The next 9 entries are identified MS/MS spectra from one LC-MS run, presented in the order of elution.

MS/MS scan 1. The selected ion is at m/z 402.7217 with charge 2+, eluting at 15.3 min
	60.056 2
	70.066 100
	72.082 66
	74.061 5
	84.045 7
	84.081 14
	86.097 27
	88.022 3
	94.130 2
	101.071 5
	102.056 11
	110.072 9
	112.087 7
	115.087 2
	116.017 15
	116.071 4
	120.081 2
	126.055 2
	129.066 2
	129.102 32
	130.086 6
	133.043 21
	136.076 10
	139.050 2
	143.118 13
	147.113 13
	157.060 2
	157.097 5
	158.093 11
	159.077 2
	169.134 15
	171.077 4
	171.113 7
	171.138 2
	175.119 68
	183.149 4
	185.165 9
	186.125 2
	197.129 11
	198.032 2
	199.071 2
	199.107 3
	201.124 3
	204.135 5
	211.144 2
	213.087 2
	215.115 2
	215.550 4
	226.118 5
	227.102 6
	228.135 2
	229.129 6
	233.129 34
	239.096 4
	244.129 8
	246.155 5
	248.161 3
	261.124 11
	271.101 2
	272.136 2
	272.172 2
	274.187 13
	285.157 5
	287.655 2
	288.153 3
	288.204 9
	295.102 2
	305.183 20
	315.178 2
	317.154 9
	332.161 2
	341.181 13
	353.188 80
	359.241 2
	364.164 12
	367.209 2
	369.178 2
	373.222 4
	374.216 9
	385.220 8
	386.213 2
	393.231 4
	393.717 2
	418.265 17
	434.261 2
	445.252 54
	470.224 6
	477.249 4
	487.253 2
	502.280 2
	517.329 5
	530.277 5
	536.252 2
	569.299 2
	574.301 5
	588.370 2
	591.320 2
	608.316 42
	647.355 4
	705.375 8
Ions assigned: y1 +R (175.12), y2 +A (246.16), y3 +Q (374.22), y4 +A (445.25), y5 +Y (608.32), y6 +P (705.38), y6 2+ (353.19), b2 +VP (197.13), y1-NH3 (158.09), y2-NH3 (229.13), a2 (169.13), p-H2O 2+ (393.72), internal PY-CO (233.13), internal PY (261.12), internal PYA (332.16), imm P (70.07), imm V (72.08), imm Q-NH3 (84.05), imm Q (101.07), imm R-NH3 (112.09), imm Y (136.08)
Interpretation: VPYAQAR - 99%

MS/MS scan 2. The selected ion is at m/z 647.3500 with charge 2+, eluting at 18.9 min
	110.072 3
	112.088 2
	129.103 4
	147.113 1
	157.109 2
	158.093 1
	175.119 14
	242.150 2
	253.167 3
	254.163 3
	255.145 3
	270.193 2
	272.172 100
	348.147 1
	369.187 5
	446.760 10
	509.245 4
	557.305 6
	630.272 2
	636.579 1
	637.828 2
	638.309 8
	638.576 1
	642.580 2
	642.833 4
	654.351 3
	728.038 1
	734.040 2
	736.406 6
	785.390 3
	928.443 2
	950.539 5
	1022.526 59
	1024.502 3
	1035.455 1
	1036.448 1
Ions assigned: y1 +R (175.12), y2 +P (272.17), y10 (1024.50), b2 +LR (270.19), b6 (654.35), b10 (1022.53), y1-H2O (157.11), y1-NH3 (158.09), y2-H2O (254.16), y2-NH3 (255.15), y3-H2O (369.19), b2-NH3 (253.17), imm R-NH3 (112.09)
Interpretation: LRPGTEPGVDPR - 90%

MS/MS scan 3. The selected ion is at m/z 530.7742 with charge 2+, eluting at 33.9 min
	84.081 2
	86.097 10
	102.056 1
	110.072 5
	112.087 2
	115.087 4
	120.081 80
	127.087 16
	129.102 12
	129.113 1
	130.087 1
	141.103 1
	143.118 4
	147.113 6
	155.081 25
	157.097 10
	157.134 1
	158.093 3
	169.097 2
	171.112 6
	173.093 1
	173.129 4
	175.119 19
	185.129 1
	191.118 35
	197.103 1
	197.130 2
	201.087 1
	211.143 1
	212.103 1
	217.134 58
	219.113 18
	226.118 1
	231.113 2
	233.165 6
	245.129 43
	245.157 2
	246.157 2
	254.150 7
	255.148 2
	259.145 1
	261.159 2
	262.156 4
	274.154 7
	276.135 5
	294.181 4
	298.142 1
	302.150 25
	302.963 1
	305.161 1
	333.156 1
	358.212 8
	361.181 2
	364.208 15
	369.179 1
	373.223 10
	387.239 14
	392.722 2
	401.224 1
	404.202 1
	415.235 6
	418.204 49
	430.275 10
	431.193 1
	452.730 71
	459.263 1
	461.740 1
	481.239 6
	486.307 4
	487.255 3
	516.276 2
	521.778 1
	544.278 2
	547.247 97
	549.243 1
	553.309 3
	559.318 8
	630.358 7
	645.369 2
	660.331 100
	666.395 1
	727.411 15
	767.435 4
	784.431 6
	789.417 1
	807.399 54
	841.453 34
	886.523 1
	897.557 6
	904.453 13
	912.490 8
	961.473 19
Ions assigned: y1 +R (175.12), y3 +GE (361.18), y4 +G (418.20), y5 +E (547.25), y6 +I (660.33), y7 +F (807.40), y7 2+ (404.20), y8 +P (904.45), y8 2+ (452.73), y9 +G (961.47), y9 2+ (481.24), b2 +VG (157.10), b3 +P (254.15), y1-NH3 (158.09), a2 (129.10), internal GP-CO (127.09), internal GP (155.08), internal PF-CO (217.13), internal FI-CO (233.17), internal PF (245.13), internal FI (261.16), internal GPF (302.15), internal PFI (358.21), internal GPFI (415.24), internal PFIE (487.26), internal PFIEG (544.28), imm L/I (86.10), imm E (102.06), imm R-NH3 (112.09), imm F (120.08), imm R (129.11)
Interpretation: VGPFIEGGER - 99%
Likely co-fragmented peptide: FAGGPAEALAR (2+), giving b2 (219.11), y2 (246.16), b3 (276.14), b4 (333.16), y4 (430.28), y5 (559.32), y6 (630.36), y7 (727.41), y8 (784.43), y9 (841.45), y10 (912.49)

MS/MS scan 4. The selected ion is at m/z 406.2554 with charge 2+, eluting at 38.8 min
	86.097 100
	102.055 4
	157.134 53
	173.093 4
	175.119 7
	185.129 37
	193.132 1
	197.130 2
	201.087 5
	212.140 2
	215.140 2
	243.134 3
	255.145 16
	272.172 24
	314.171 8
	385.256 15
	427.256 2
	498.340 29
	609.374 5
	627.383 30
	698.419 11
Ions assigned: y1 +R (175.12), y2 +P (272.17), y3 +L (385.26), y4 +L (498.34), y5 +E (627.38), y6 +A (698.42), b2 +LA (185.13), b3 +E (314.17), b4 +L (427.26), y2-NH3 (255.15), y5-H2O (609.37), a2 (157.13), internal AE-CO (173.09), internal AE (201.09), internal EL-CO (215.14), internal EL (243.13), imm L/I (86.10), imm E (102.06)
Interpretation: LAELLPR - 99%

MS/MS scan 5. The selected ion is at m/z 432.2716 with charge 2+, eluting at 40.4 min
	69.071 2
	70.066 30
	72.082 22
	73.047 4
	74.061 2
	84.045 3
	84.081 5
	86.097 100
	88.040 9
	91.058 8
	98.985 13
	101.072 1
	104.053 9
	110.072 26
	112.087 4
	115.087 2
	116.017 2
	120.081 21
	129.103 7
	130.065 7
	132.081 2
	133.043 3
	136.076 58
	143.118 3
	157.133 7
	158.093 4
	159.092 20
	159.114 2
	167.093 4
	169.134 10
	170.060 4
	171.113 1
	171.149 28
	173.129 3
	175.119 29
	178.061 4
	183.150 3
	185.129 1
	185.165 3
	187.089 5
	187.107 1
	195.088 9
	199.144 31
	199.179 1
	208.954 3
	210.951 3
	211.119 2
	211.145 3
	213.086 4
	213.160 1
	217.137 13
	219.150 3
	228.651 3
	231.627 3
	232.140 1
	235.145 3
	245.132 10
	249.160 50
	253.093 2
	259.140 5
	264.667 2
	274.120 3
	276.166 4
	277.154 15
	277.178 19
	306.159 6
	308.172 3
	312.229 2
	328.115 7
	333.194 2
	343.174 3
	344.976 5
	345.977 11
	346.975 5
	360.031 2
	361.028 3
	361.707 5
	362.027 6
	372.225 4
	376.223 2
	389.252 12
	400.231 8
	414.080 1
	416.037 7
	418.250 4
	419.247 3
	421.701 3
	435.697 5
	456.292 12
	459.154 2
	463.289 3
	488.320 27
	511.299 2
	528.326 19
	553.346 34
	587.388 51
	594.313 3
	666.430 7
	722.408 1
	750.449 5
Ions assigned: y1 +R (175.12), y2 +T (276.17), y3 +L (389.25), y4 +V (488.32), y5 +V (587.39), y6 +Y (750.45), b2 +LY (277.15), b3 +V (376.22), y1-NH3 (158.09), y3-NH3 (372.23), a2 (249.16), internal VV-CO (171.15), internal VL-CO (185.17), internal VV (199.14), internal VL (213.16), internal VVL (312.23), imm V (72.08), imm T (74.06), imm L/I (86.10), imm R-NH3 (112.09), imm Y (136.08)
Interpretation: LYVVLTR - 99%

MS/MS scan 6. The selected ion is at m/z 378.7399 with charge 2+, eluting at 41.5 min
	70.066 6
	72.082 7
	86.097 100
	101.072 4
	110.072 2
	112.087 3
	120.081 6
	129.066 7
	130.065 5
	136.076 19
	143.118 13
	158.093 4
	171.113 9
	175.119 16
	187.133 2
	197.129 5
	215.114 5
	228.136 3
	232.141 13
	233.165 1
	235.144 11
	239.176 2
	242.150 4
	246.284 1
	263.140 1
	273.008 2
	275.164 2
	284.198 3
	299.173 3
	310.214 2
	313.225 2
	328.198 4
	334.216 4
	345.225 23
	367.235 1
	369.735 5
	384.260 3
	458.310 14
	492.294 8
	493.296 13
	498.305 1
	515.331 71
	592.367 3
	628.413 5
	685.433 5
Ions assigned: y1 +R (175.12), y2 +G (232.14), y3 +L (345.23), y4 +L (458.31), y5 +G (515.33), y6 +L (628.41), y7 +G (685.43), b2 +AG (129.07), b3 +L (242.15), b4 +G (299.17), y1-NH3 (158.09), y2-NH3 (215.11), y3-NH3 (328.20), y5-NH3 (498.31), a2 (101.07), p-H2O 2+ (369.74), internal GL-CO (143.12), internal GL (171.11), internal GLG (228.14), internal LGL (284.20), imm L/I (86.10), imm R-NH3 (112.09)
Interpretation: AGLGLLGR - 99%

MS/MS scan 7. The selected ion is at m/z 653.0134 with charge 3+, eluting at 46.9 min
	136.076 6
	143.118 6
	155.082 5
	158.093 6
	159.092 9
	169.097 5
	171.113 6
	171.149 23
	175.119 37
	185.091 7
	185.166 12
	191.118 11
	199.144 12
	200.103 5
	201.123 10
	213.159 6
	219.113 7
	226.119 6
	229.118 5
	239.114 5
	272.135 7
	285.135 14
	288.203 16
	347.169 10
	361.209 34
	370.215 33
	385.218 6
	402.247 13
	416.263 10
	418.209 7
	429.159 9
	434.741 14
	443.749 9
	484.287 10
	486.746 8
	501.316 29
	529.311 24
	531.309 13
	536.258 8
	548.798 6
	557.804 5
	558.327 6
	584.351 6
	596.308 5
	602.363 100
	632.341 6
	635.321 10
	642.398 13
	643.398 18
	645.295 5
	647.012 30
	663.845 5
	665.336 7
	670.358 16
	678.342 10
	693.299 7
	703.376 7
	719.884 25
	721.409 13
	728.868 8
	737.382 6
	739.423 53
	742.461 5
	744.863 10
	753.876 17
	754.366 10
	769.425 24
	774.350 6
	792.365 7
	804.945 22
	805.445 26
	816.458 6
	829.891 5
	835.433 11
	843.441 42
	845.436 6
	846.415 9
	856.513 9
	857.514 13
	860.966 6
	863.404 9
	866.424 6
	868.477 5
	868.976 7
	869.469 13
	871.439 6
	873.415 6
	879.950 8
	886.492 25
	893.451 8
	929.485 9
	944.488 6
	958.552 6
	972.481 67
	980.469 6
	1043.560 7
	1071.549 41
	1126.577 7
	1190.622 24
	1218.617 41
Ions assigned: y1 +R (175.12), y3 +IN (402.25), y4 +V (501.32), y5 +T (602.36), y6 +H (739.42), y6 2+ (370.22), y7 +F (886.49), y7 2+ (443.75), y9 2+ +EV (557.80), y11 2+ +PD (663.85), y12 2+ +F (737.38), y14 2+ +ER (879.95), y15 2+ +V (929.49), b2 +VV (199.14), b4 +ER (484.29), b7 +FPD (843.44), b8 +E (972.48), b8 2+ (486.75), b9 +V (1071.55), b10 +F (1218.62), b11 2+ +H (678.34), b12 2+ +T (728.87), y1-NH3 (158.09), y2-NH3 (272.14), y3-NH3 (385.22), y5-H2O (584.35), y6-H2O (721.41), y6-H2O 2+ (361.21), y7-H2O (868.48), y7-NH3 (869.47), y7-H2O 2+ (434.74), y9-H2O 2+ (548.80), y14-NH3 2+ (871.44), a2 (171.15), a8 (944.49), a9 (1043.56), a10 (1190.62), p-H2O 3+ (647.01), internal VI-CO (185.17), internal TV (201.12), internal VI (213.16), internal VE (229.12), internal HT (239.11), internal FH (285.14)
Interpretation: VVERFPDEVFHTVINR - 99%

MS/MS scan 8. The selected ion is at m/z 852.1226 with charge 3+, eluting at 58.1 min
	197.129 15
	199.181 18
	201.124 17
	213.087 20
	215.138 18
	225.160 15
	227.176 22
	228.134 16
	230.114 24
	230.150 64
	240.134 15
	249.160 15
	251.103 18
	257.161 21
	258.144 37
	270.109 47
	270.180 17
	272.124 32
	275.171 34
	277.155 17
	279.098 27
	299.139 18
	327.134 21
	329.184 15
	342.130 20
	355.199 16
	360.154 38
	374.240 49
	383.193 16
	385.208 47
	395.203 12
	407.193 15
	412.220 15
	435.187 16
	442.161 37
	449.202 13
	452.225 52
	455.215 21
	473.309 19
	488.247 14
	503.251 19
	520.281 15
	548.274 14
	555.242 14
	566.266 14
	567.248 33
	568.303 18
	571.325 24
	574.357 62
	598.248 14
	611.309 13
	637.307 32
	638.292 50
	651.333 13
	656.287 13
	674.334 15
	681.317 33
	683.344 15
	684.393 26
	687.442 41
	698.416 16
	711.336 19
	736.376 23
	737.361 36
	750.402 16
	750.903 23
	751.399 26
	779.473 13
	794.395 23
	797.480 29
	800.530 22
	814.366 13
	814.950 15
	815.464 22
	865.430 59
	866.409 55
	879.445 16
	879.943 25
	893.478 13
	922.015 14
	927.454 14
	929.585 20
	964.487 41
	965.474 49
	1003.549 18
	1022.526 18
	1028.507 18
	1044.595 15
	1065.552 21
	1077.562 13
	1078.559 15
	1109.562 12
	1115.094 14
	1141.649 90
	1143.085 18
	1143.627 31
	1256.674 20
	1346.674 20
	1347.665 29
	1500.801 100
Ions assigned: y3 +YGR (395.20), y4 +G (452.23), y5 +N (566.27), y6 +A (637.31), y7 +V (736.38), y8 +E (865.43), y9 +V (964.49), y10 +I (1077.56), y13 +PGD (1346.67), y18 2+ (879.45), b2 +LI (227.18), b6 (698.42), b7 +V (797.48), y15-NH3 2+ (737.36), b7-H2O (779.47), a2 (199.18), y18 2+ 13C (879.94), y10 13C (1078.56)
Interpretation: LILTQEVPGLGSPGDIVEVANGYGR - 99%
Likely co-fragmented peptide: IGVDYYLTKPFDPDELITVVQK (3+), giving b3 (270.18), y2 (275.17), y3 (374.24), b4 (385.21), y4 (473.31), b5 (548.27), y5 (574.36), y6 (687.44), b6 (711.34), y7 (800.53), y9 (1044.60), y10 (1141.65), y11 (1256.67), y13 (1500.80)

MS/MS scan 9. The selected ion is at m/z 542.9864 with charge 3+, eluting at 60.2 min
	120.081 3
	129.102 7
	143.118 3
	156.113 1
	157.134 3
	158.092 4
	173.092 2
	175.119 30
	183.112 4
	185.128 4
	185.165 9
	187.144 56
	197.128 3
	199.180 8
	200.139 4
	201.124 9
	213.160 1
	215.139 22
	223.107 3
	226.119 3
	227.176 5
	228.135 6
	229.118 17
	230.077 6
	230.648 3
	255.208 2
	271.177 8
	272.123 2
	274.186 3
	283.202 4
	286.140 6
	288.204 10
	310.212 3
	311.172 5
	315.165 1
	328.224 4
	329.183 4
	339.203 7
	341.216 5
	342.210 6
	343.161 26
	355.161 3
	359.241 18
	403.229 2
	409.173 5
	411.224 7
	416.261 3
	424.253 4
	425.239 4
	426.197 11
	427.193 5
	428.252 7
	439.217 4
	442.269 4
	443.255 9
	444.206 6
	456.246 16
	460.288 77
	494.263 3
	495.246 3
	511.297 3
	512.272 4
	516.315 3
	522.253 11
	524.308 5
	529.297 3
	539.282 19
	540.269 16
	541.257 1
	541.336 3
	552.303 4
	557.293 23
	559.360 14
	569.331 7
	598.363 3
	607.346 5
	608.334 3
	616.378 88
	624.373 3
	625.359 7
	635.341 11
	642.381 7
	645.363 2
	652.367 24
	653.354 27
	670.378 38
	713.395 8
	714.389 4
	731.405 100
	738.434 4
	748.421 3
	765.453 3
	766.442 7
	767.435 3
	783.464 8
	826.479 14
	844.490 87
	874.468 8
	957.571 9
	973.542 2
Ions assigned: y1 +R (175.12), y2 +I (288.20), y3 +A (359.24), y4 +T (460.29), y4 2+ (230.65), y5 +V (559.36), y6 +G (616.38), y7 +D (731.41), y8 +I (844.49), y9 +I (957.57), b2 +TL (215.14), b3 +L (328.22), b4 +D (443.26), b5 +N (557.29), b6 +L (670.38), b7 +I (783.46), y1-NH3 (158.09), y2-NH3 (271.18), y6-H2O (598.36), y7-H2O (713.40), y8-H2O (826.48), b2-H2O (197.13), b3-H2O (310.21), b4-H2O (425.24), b5-H2O (539.28), b5-NH3 (540.27), b6-H2O (652.37), b6-NH3 (653.35), b7-H2O (765.45), b7-NH3 (766.44), a2 (187.14), a5 (529.30), a6 (642.38), internal AI-CO (157.13), internal TA (173.09), internal VT-H2O (183.11), internal AI (185.13), internal LL-CO (199.18), internal NL-CO (200.14), internal VT (201.12), internal LL (227.18), internal NL (228.14), internal LD (229.12), internal DN (230.08), internal DGV (272.12), internal IDG (286.14), internal GVTA (329.18), internal NLI (341.22), internal LDN (343.16), internal LLDN (456.25)
Interpretation: TLLDNLIIDGVTAIR - 99%

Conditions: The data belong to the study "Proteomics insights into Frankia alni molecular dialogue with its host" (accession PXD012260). Species of origin: Frankia alni ACN14a. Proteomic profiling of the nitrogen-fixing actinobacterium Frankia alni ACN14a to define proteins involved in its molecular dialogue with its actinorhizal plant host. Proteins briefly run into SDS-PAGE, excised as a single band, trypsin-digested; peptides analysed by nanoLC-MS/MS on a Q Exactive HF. Sample details: strain: ACN14a. The peptides come from proteins digested with trypsin.